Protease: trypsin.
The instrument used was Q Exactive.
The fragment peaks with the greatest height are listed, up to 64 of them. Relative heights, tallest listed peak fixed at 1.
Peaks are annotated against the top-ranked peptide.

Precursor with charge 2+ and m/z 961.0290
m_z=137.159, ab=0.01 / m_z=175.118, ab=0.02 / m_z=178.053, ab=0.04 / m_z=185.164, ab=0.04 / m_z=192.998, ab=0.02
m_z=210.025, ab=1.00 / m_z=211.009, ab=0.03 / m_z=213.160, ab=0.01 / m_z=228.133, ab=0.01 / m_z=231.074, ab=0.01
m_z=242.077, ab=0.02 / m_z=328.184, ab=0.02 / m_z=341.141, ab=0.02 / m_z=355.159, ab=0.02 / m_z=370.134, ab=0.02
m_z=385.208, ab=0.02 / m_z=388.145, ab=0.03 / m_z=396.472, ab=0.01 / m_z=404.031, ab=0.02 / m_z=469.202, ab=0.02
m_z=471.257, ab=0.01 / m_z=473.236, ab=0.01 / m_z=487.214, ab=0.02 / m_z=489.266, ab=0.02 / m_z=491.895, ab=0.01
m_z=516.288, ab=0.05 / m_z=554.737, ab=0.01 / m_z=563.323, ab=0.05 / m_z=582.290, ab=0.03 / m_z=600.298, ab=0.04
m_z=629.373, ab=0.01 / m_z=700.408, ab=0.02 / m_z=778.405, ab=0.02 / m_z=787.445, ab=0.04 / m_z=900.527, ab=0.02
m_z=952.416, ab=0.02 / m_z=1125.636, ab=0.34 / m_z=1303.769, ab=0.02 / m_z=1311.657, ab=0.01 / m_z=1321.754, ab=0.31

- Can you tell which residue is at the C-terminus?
  It is arginine (R).

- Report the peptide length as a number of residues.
  The peptide is 19 residues long.

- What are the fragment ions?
  175.118 is y1 | 516.288 is y5 | 629.373 is y6 | 700.408 is y7 | 787.445 is y8 | 900.527 is y9 | 1125.636 is y11 | 563.323 is y11^2 | 1321.754 is y13 | 213.160 is b2 | 328.184 is b3 | 385.208 is b4 | 600.298 is b6 | 582.290 is b6-18 | 778.405 is b8-18 | 185.164 is a2 | 388.145 is int(DGSQ)

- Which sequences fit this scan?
  VIDGSQPVPQLSAIGNAVR
P(correct): 99%
Other candidates: -

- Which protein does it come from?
  PROP1-like PPR domain-containing protein (C3747_366g10, A0A2V2V865, Trypanosoma cruzi), residues 800 to 818; number of other genes with the same peptide: 3.

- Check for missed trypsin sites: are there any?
  Missed cleavages: none.